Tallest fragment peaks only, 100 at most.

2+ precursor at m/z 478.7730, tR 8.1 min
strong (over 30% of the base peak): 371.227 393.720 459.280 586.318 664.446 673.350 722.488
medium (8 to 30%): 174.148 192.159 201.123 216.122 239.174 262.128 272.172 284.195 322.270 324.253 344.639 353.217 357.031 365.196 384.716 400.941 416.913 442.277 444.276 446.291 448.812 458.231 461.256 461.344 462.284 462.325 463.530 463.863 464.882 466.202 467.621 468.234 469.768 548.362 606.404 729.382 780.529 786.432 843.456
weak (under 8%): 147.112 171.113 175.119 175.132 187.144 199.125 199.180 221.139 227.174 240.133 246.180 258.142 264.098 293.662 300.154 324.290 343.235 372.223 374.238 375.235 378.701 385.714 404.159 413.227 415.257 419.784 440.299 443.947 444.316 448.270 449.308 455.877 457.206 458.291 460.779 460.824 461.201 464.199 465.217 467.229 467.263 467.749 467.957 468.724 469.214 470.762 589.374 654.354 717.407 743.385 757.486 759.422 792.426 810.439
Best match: LGLSPDQVK
Chance of being right: 0.99
Modified residues: none; Formula: C42H73N11O14; Theoretical neutral mass: 955.5338 Da; Bond coverage: 7 of 8; Residues whose order the peaks leave open: P5-D6
Ions assigned:
- 147.112: y1
- 171.113: b2
- 240.133: internal GLS-H2O
- 246.180: y2
- 258.142: internal GLS
- 284.195: b3
- 293.662: y5(2+)
- 343.235: a4
- 353.217: b4-H2O
- 371.227: b4
- 374.238: y3
- 384.716: y7-H2O(2+)
- 393.720: y7(2+)
- 413.227: y8-H2O(2+)
- 469.768: precursor-H2O(2+)
- 586.318: y5
- 673.350: y6
- 786.432: y7
- 792.426: b8-H2O
- 810.439: b8
- 843.456: y8

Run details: For digestion, trypsin was used. Fragment spectra were generated by CID and measured on LTQ Orbitrap Velos.